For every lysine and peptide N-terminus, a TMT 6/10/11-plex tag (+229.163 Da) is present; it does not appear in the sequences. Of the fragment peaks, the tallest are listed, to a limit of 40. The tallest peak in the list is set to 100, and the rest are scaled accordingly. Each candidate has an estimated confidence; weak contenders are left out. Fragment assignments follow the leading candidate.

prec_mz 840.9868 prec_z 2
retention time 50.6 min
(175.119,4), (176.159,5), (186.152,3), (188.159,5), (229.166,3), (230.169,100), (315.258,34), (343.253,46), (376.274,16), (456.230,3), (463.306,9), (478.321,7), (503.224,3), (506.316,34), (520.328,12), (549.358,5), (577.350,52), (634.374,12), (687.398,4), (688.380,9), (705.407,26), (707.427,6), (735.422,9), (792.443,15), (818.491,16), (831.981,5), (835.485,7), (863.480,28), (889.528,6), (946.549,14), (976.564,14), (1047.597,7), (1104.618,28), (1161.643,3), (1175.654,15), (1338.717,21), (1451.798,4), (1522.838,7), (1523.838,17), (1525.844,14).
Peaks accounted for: 230.17 = intact tag, 315.26 = a(1), 343.25 = b(1), 376.27 = y(1), 463.31 = y(2), 478.32 = a(2), 506.32 = b(2), 520.33 = y(3), 549.36 = a(3), 577.35 = b(3), 634.37 = b(4), 687.40 = y(5)-18, 688.38 = y(5)-17, 705.41 = y(5), 707.43 = a(5), 735.42 = b(5), 792.44 = b(6), 818.49 = y(6), 831.98 = prec-18(2+), 835.49 = a(7), 863.48 = b(7), 889.53 = y(7), 946.55 = y(8), 976.56 = b(8), 1047.60 = y(9), 1104.62 = b(9), 1161.64 = b(10), 1175.65 = y(11), 1338.72 = y(12)
Call: IYAGTGAIQGGSK (near certain)
Precursor error: -1.3 ppm; Explained intensity: 89%; Cleavages seen: 12 of 12; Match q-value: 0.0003; From protein: phosphoinositide 5-phosphatase (Synj, Q5U0V7); Protein positions: 452-464; Organism: Drosophila melanogaster; Precursor neutral mass: 1679.959 Da; Order not shown by the fragments: none

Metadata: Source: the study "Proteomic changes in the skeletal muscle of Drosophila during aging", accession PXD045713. The biological material was derived from Drosophila melanogaster. The sample: run type: fraction series; strain: w1118; material: thorax (skeletal muscle), male; mixed conditions: age 1 week and 8 weeks; fraction: 4. Digestion protease: trypsin. Spectra were recorded on Orbitrap Fusion using HCD fragmentation.